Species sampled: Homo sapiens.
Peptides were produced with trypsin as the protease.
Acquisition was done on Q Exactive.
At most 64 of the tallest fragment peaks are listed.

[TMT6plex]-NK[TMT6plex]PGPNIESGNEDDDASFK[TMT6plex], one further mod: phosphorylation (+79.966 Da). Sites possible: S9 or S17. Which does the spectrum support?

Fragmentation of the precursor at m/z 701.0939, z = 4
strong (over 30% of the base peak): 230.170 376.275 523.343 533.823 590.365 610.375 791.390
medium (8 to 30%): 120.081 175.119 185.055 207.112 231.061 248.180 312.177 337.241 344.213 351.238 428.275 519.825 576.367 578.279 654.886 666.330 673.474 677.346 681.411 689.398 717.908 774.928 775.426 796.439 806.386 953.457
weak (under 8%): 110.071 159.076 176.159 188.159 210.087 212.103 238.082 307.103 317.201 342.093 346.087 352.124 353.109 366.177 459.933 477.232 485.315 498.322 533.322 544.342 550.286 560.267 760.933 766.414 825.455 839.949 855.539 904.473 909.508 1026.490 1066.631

There is a fit between y(3) at 610.375, y(4) at 681.411 and y(5) at 796.439 and S9, and none between y(3) at 610.375, y(4) at 681.411 and y(5) at 796.439 and S17. The modified residue is S9: [TMT6plex]-NK[TMT6plex]PGPNIES[Phospho]GNEDDDASFK[TMT6plex].

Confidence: almost certain, 99%
Annotated peaks: immonium F = 120.081; internal AS = 159.076; internal PN = 212.103; intact tag = 230.170; internal DD = 231.061; b(1) = 344.213; internal DDD = 346.087; b(2)²⁺ = 351.238; internal PGPN = 366.177; y(1) = 376.275; b(4)²⁺ = 428.275; y(2) = 523.343; b(6)²⁺ = 533.823; b(7)²⁺ = 590.365; y(3) = 610.375; b(8)²⁺ = 654.886; a(2) = 673.474; y(4) = 681.411; b(9)-H3PO4²⁺ = 689.398; b(10)-H3PO4²⁺ = 717.908; b(11)-H3PO4²⁺ = 774.928; b(11)-H3PO4²⁺ isotope = 775.426; y(5) = 796.439; b(4) = 855.539; y(7) = 1026.490; b(6) = 1066.631